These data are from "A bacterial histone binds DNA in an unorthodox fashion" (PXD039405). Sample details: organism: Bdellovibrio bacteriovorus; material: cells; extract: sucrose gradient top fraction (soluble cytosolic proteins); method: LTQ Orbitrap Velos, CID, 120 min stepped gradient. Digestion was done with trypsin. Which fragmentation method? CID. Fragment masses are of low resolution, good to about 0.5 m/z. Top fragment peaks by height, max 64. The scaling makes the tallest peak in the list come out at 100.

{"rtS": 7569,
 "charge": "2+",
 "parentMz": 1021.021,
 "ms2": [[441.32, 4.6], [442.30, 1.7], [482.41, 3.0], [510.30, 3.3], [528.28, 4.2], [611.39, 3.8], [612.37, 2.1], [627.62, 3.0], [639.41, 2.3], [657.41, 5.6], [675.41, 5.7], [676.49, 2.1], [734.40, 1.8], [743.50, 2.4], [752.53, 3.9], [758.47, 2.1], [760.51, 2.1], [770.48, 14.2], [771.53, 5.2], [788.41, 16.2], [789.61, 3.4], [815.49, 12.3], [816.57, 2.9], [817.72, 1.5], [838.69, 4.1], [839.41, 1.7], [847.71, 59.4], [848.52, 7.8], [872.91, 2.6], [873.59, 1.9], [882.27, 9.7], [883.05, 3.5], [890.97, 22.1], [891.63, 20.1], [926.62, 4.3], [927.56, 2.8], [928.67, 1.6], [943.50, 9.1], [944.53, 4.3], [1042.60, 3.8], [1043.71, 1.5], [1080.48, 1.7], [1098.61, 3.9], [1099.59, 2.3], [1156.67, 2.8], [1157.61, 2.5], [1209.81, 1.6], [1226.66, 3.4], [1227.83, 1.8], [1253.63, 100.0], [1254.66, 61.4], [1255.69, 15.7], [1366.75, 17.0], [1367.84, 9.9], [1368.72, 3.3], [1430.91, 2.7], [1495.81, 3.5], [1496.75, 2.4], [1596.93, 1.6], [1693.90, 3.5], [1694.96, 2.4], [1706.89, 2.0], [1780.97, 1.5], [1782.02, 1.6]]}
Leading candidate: FLSPTELPNVQGFEFSTK
Estimated probability: 0.99
PTMs: none; Bonds covered: 13 of 17; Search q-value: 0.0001; Neutral mass: 2040.027 Da; Order not shown by the fragments: F1-L2, P4-T5, S16-K18
Fragment assignments: 482.41 [y4]; 528.28 [b5-H2O]; 611.39 [y5]; 657.41 [b6-H2O]; 675.41 [b6]; 676.49 [b6 13C]; 758.47 [y6]; 760.51 [a7]; 770.48 [b7-H2O]; 771.53 [b7-H2O 13C]; 788.41 [b7]; 789.61 [b7 13C]; 815.49 [y7]; 816.57 [y7 13C]; 847.71 [y15^2]; 882.27 [y16-H2O^2]; 890.97 [y16^2]; 926.62 [y8-NH3]; 927.56 [y8-NH3 13C]; 943.50 [y8]; 944.53 [y8 13C]; 1042.60 [y9]; 1043.71 [y9 13C]; 1098.61 [b10]; 1099.59 [b10 13C]; 1156.67 [y10]; 1157.61 [y10 13C]; 1226.66 [b11]; 1227.83 [b11 13C]; 1253.63 [y11]; 1254.66 [y11 13C]; 1366.75 [y12]; 1367.84 [y12 13C]; 1430.91 [b13]; 1495.81 [y13]; 1496.75 [y13 13C]; 1693.90 [y15]; 1694.96 [y15 13C]; 1706.89 [b15]; 1780.97 [y16]; 1782.02 [y16 13C]